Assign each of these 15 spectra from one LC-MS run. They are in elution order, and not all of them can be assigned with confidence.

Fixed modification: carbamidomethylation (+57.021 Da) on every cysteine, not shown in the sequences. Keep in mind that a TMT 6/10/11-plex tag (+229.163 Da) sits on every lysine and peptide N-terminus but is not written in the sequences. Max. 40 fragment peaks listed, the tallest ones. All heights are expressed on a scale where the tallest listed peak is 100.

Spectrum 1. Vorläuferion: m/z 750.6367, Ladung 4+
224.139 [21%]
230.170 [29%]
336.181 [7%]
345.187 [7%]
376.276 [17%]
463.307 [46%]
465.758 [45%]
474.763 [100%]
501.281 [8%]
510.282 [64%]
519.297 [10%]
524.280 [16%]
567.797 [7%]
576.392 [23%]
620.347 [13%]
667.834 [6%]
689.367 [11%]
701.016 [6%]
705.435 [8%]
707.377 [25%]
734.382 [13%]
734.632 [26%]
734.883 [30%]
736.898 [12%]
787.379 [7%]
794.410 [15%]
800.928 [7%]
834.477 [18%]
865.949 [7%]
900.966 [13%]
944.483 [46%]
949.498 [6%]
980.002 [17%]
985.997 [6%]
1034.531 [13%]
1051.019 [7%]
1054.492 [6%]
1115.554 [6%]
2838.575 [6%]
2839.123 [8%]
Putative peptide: TSTTSSM(+15.99)VASAEQPRGNVDEELSK isolated at M+1 (0.90)
Backbone bonds with an ion: 15 of 23
Interpreted peaks:
463.307,y2
944.483,y15^2
734.883,precursor-CH4SO^4 2nd isotope
230.170,cleaved tag
734.632,precursor-CH4SO^4 isotope
707.377,b5
576.392,y3
834.477,y5
376.276,y1
980.002,y16^2
794.410,b6
620.347,b4
734.382,precursor-CH4SO^4
900.966,y14^2
736.898,y11^2
689.367,b5-H2O
519.297,b3
705.435,y4
800.928,y12^2
949.498,y6

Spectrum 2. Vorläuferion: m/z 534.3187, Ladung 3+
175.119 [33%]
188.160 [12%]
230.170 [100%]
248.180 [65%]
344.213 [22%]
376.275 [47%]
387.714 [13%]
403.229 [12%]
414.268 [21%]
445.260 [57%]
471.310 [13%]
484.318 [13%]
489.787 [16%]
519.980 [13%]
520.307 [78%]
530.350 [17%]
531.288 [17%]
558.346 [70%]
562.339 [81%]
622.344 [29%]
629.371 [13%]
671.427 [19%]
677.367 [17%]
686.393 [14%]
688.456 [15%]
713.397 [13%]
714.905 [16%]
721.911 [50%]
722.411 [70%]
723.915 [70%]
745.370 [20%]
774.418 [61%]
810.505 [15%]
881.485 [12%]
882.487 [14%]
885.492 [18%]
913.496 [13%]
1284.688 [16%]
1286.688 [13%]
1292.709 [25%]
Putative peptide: NTLIRPDGEK (0.99)
Backbone bonds with an ion: 8 of 9
Interpreted peaks:
230.170,cleaved tag
562.339,y3
520.307,b7^2
558.346,b3
774.418,y5
445.260,b2
376.275,y1
344.213,b1
414.268,b5^2
671.427,b4
530.350,a3
677.367,y4
810.505,b5-NH3
387.714,y5^2
913.496,y6-NH3
629.371,y9^2

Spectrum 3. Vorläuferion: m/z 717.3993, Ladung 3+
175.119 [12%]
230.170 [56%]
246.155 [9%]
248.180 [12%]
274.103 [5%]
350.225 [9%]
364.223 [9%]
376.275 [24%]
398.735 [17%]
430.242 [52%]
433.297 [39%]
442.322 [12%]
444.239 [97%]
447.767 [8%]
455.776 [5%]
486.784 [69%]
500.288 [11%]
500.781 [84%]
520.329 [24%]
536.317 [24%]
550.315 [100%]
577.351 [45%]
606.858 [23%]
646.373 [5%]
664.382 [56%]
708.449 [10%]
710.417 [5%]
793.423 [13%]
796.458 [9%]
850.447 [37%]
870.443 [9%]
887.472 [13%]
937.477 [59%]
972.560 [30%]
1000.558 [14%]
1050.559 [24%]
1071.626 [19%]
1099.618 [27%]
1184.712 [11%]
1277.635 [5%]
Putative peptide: RVNQCIVISGESGSGK isolated at M+1 (0.99)
Backbone bonds with an ion: 12 of 15
Interpreted peaks:
550.315,b7^2
444.239,b5^2
500.781,b6^2
937.477,y8
230.170,cleaved tag
664.382,y5
577.351,y4
433.297,y2
850.447,y7
972.560,a6
1099.618,b7
1050.559,y9
376.275,y1
520.329,y3
606.858,b8^2
1071.626,a7
1000.558,b6
887.472,b5
793.423,y6
364.223,b4^2
870.443,b5-NH3
646.373,y5-H2O
710.417,b4-NH3
274.103,int. SGE

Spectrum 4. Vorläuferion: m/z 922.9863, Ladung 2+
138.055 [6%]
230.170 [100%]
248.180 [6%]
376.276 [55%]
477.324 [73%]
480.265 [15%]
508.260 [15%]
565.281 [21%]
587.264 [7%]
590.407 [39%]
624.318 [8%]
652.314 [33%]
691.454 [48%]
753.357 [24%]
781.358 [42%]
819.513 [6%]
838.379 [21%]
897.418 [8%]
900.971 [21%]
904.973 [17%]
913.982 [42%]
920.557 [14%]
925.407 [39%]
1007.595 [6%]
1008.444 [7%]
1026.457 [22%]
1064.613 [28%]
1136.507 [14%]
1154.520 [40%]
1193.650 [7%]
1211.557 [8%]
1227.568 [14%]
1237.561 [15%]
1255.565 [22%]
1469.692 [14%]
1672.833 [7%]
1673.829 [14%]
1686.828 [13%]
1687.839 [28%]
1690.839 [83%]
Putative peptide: YS(+27.99)GSEGSTQTLTK (0.85); anything else (0.15)
Backbone bonds with an ion: 11 of 12
Interpreted peaks:
230.170,cleaved tag
477.324,y2
376.276,y1
691.454,y4
781.358,b5
913.982,precursor-H2O^2
1154.520,b9
590.407,y3
925.407,b7
652.314,b4
1064.613,y8
753.357,a5
1026.457,b8
1255.565,b10
838.379,b6
565.281,b3
480.265,a2
1237.561,b10-H2O
508.260,b2
920.557,y6
1136.507,b9-H2O
1469.692,b12
1227.568,a10
897.418,a7
624.318,a4
1193.650,y9
1008.444,b8-H2O
1007.595,y7
819.513,y5

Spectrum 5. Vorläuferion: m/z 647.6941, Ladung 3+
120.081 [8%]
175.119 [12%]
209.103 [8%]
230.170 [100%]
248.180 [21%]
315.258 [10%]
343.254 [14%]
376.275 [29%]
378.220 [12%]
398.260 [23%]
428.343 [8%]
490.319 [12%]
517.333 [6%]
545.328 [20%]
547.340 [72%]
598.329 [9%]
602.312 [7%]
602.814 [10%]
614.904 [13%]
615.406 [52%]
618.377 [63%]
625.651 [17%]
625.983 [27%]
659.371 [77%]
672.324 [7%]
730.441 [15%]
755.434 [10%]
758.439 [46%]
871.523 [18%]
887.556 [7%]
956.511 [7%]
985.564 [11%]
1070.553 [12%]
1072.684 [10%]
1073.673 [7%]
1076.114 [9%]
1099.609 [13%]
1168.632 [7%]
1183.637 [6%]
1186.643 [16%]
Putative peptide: PAFNVINGGSHAGNK (0.99)
Backbone bonds with an ion: 12 of 14
Interpreted peaks:
230.170,cleaved tag
659.371,b4
547.340,y3
618.377,y4
758.439,b5
376.275,y1
398.260,b2
545.328,b3
871.523,b6
1186.643,b10
730.441,a5
1099.609,b9
1070.553,y9
490.319,y2
378.220,y5^2
985.564,b7
755.434,y5
209.103,int. HA
120.081,imm(F)
956.511,y8
1168.632,b10-H2O
517.333,a3
1183.637,y10

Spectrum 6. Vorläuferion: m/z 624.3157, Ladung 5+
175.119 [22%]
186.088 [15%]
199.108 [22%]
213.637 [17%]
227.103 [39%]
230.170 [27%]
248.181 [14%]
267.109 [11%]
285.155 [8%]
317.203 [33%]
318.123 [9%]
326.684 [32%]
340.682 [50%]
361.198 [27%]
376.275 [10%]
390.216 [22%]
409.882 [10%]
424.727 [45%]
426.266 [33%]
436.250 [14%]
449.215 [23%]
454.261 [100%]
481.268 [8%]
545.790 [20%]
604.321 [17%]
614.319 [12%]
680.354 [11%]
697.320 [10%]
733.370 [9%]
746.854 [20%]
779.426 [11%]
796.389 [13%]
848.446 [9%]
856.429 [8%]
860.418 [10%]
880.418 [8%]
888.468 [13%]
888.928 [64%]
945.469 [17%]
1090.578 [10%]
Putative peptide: none found

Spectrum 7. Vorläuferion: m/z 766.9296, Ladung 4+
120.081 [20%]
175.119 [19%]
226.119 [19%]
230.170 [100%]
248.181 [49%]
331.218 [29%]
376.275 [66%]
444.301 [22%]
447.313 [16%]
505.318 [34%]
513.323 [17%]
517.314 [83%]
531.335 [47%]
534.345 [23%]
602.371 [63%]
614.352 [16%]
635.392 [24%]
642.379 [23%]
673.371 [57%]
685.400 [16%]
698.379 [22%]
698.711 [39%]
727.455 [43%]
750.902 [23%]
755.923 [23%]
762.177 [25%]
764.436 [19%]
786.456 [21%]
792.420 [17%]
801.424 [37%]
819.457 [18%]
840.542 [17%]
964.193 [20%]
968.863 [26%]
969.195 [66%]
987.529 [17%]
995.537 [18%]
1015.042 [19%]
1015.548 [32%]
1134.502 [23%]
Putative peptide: TLSPVLESPRDLQFSEIRETSAK isolated at M+3 (0.99)
Backbone bonds with an ion: 13 of 22
Interpreted peaks:
230.170,cleaved tag
517.314,y7^2
376.275,y1
531.335,b3
727.455,b5
698.711,y16^3 isotope
1015.548,b16^2 isotope
331.218,b1
635.392,y4
534.345,y3
698.379,y16^3
444.301,b2
120.081,imm(F)
764.436,y5
1015.042,b16^2
819.457,y12^2
840.542,b6
513.323,b3-H2O
447.313,y2

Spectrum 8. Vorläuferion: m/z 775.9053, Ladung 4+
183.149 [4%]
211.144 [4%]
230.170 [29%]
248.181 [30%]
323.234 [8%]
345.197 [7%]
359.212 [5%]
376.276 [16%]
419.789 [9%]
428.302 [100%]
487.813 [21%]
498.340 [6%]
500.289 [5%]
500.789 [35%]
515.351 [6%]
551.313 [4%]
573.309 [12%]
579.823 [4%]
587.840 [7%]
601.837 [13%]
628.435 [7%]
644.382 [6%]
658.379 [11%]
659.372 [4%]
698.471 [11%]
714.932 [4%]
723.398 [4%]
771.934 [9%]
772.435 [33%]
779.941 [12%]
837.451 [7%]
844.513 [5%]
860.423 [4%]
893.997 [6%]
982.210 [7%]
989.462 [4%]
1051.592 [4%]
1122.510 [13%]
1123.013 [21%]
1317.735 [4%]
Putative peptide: DLDTGEEVTRDFAYGETDPLIRK isolated at M+2 (0.90)
Backbone bonds with an ion: 7 of 22
Interpreted peaks:
428.302,y5^2
230.170,cleaved tag
1123.013,b18^2 isotope
376.276,y1
1122.510,b18^2
573.309,b3
419.789,y5-NH3^2
323.234,y3^2
345.197,b1
628.435,y3-NH3
515.351,y2-NH3
989.462,b7
860.423,b6

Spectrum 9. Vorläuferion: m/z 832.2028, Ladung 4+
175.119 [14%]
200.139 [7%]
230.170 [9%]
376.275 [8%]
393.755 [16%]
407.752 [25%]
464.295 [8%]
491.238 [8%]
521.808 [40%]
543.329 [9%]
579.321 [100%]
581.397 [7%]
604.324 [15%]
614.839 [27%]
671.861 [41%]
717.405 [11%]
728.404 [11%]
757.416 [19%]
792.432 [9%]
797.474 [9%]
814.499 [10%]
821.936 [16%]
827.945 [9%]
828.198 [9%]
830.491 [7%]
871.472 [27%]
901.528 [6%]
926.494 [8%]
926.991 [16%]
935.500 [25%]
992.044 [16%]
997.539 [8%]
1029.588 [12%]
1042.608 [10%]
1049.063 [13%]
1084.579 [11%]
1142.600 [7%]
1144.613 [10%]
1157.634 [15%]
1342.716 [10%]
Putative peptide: RLVSELDDANLQVENVRDQALILMNAR isolated at M+1 (0.99)
Backbone bonds with an ion: 18 of 26
Interpreted peaks:
579.321,b8^2
671.861,b10^2
521.808,b7^2
614.839,b9^2
871.472,y15^2
935.500,y16^2
407.752,b5^2
757.416,y13^2
926.991,y16-NH3^2
821.936,y14^2
992.044,y17^2
604.324,y5
1157.634,b8
175.119,y1
1049.063,y18^2
1029.588,y9
728.404,b11^2
1084.579,y19^2
717.405,y6
1342.716,b10
1042.608,b7
814.499,b5
1144.613,y10
792.432,b12^2
230.170,cleaved tag
797.474,b5-NH3
464.295,b6^2
926.494,y16-H2O^2
491.238,y4
581.397,b3-NH3
830.491,y7
901.528,y8

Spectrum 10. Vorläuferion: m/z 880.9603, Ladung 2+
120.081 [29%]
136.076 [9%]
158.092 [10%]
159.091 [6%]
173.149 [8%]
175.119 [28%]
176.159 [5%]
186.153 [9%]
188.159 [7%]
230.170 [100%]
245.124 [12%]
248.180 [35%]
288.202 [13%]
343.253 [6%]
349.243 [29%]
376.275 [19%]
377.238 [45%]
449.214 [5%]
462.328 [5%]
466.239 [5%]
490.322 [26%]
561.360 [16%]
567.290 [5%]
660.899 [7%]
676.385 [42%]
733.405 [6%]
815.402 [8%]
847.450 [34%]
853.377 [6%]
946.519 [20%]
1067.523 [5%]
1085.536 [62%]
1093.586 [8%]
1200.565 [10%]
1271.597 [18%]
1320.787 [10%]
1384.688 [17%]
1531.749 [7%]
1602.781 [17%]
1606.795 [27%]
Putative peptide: FLADGNVFTTGFSR (0.99)
Backbone bonds with an ion: 11 of 13
Interpreted peaks:
230.170,cleaved tag
1085.536,y10
377.238,b1
676.385,b4
847.450,b6
120.081,imm(F)
349.243,a1
175.119,y1
490.322,b2
946.519,b7
1271.597,y12
1384.688,y13
561.360,b3
245.124,y2-NH3
158.092,y1-NH3
1200.565,y11
1093.586,b8
815.402,y7
733.405,b5
466.239,y4
1067.523,y10-H2O
449.214,y4-NH3
567.290,y5
462.328,a2

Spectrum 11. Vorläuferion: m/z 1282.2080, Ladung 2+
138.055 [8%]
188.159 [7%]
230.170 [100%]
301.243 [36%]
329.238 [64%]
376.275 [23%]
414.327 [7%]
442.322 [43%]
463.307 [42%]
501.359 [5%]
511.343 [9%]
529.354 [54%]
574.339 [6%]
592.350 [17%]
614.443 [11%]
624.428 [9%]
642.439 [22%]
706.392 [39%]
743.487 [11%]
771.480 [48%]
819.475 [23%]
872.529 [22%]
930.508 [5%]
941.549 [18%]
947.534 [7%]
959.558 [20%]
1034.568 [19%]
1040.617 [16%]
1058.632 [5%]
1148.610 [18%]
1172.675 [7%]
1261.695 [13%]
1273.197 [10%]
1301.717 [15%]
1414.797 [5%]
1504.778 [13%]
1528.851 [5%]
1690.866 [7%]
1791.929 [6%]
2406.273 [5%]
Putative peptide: VLSLETSVNELNSQLNESK isolated at M+1 (0.99)
Backbone bonds with an ion: 18 of 18
Interpreted peaks:
230.170,cleaved tag
329.238,b1
529.354,b3
771.480,b5
442.322,b2
463.307,y2
706.392,y4
301.243,a1
376.275,y1
819.475,y5
642.439,b4
872.529,b6
959.558,b7
1034.568,y7
941.549,b7-H2O
1148.610,y8
592.350,y3
1040.617,b8-H2O
1301.717,b10
1504.778,y11
1261.695,y9
743.487,a5
614.443,a4
1273.197,precursor-NH3^2
511.343,b3-H2O
624.428,b4-H2O
1690.866,y13
1172.675,b9
947.534,y6
414.327,a2
1791.929,y14
574.339,y3-H2O
1414.797,b11
501.359,a3
930.508,y6-NH3
1058.632,b8
1528.851,b12

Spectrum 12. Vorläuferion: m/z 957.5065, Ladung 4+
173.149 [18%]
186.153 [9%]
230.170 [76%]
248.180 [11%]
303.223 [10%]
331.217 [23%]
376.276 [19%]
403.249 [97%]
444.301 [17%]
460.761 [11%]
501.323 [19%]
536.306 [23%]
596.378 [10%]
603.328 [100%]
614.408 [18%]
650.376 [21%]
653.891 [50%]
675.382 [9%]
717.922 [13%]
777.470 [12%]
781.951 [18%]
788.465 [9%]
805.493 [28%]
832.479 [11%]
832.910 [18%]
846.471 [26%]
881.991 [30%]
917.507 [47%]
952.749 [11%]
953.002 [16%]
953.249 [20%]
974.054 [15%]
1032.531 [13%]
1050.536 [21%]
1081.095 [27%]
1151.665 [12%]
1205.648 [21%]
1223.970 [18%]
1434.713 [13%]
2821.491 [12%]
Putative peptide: TLGLYGKDQQEAALVDMVNDGVEDLRCK isolated at M+2 (0.95)
Backbone bonds with an ion: 20 of 27
Interpreted peaks:
603.328,y8^2
403.249,y4^2
230.170,cleaved tag
653.891,b8^2
917.507,b13^2
881.991,b12^2
805.493,y4
1081.095,b16^2
846.471,b11^2
536.306,y2
331.217,b1
1205.648,y8
953.249,precursor-NH3^4 2nd isotope
376.276,y1
501.323,b3
832.910,y12^2
781.951,b10^2
614.408,b4
444.301,b2
953.002,precursor-NH3^4 isotope
974.054,b14^2
1434.713,y10
1032.531,y6-NH3
717.922,b9^2
777.470,b5
460.761,y5^2
952.749,precursor-NH3^4
596.378,b7^2
303.223,a1
675.382,y3-NH3
788.465,y4-NH3

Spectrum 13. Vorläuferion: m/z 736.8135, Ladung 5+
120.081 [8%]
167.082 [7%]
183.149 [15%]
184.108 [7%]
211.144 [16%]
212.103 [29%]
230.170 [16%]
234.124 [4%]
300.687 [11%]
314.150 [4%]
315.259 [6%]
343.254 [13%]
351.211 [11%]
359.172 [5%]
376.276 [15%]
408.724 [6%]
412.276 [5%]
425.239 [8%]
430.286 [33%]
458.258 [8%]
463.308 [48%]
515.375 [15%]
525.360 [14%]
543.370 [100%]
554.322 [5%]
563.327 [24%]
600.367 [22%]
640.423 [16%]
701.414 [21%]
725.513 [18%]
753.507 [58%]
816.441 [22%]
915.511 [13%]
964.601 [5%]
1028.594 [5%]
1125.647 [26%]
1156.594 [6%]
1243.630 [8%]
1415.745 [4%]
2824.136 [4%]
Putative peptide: ISLPLPNFSSLNLRETN(+0.98)LDSLPLVDTHSK (0.30); ISLPLPNFSSLN(+0.98)LRETNLDSLPLVDTHSK (0.30); ISLPLPNFSSLNLRETNLDSLPLVDTHSK isolated at M+1 (0.20); ISLPLPNFSSLNLR(+0.98)ETNLDSLPLVDTHSK (0.10)
Interpreted peaks (top candidate):
543.370,b3
753.507,b5
463.308,y2
430.286,b2
212.103,int. PN
1125.647,y8
563.327,y8^2
816.441,y5
600.367,y3
701.414,y4
725.513,a5
640.423,b4
211.144,int. LP
230.170,cleaved tag
376.276,y1
515.375,a3
183.149,int. LP-CO
525.360,b3-H2O
343.254,b1
915.511,y6
300.687,y3^2
351.211,y4^2
425.239,int. PLVD
120.081,imm(F)
458.258,y6^2
184.108,int. PN-CO
315.259,a1
408.724,y5^2
554.322,y8-H2O^2
1028.594,y7
412.276,b2-H2O
964.601,b7
359.172,int. PNF
1415.745,y23^2

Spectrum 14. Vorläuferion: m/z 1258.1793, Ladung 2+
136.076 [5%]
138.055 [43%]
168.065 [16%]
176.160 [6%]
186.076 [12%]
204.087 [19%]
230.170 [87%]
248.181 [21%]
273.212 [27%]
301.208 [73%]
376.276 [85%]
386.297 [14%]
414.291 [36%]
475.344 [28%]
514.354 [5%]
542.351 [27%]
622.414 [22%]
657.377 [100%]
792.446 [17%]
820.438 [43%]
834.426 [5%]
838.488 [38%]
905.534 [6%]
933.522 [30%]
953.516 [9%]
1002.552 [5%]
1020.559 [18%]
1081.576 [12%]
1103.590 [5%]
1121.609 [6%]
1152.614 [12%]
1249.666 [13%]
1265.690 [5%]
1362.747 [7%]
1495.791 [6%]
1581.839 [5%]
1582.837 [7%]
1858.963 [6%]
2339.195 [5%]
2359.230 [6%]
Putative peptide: AIQDYLSTQLAQDSEFVK isolated at M+1 (0.99)
Backbone bonds with an ion: 16 of 17
Interpreted peaks:
657.377,b4
230.170,cleaved tag
376.276,y1
301.208,b1
820.438,b5
838.488,y5
414.291,b2
933.522,b6
475.344,y2
542.351,b3
273.212,a1
622.414,y3
1020.559,b7
792.446,a5
386.297,a2
1249.666,b9
1152.614,y8
1081.576,y7
953.516,y6
1362.747,b10
1582.837,y12 isotope
1121.609,b8
905.534,a6
1002.552,b7-H2O
1103.590,b8-H2O
514.354,a3
1265.690,y9
1581.839,y12
136.076,imm(Y)

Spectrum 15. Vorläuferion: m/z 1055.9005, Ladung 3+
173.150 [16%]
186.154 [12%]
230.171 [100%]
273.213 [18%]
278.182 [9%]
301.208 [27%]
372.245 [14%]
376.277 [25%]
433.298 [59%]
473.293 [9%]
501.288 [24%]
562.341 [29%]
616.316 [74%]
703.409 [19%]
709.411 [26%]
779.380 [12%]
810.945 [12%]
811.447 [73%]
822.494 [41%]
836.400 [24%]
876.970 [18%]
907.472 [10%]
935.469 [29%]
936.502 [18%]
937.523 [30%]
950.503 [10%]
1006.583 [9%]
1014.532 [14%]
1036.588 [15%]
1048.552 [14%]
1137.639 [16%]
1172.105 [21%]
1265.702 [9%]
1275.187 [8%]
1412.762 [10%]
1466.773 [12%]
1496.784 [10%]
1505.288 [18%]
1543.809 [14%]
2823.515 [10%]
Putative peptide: AAEDYGVIKTDMFQTVDLFEGK isolated at M+1 (0.99)
Backbone bonds with an ion: 20 of 21
Interpreted peaks:
230.171,cleaved tag
616.316,b4
811.447,b11^2
433.298,y2
822.494,y5
937.523,y6
562.341,y3
935.469,b7
301.208,b1
709.411,y4
376.277,y1
501.288,b3
836.400,b6
1172.105,b17^2
703.409,b9^2
273.213,a1
876.970,b12^2
1137.639,y8
1036.588,y7
372.245,b2
1014.532,b14^2
1048.552,b8
1543.809,y11
779.380,b5
1412.762,y10
950.503,b13^2
907.472,a7
1265.702,y9
473.293,a3
1275.187,y18^2

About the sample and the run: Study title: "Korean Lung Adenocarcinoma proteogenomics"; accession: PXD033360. The specimen is from Homo sapiens. Sample details: material: lung tissue; clinical group: never-smoker lung adenocarcinoma without EGFR or ALK alteration; extract: tryptic peptides, high-pH reversed-phase fraction, global proteome; fraction: 21. The protease used was trypsin. These are HCD spectra acquired on Q Exactive.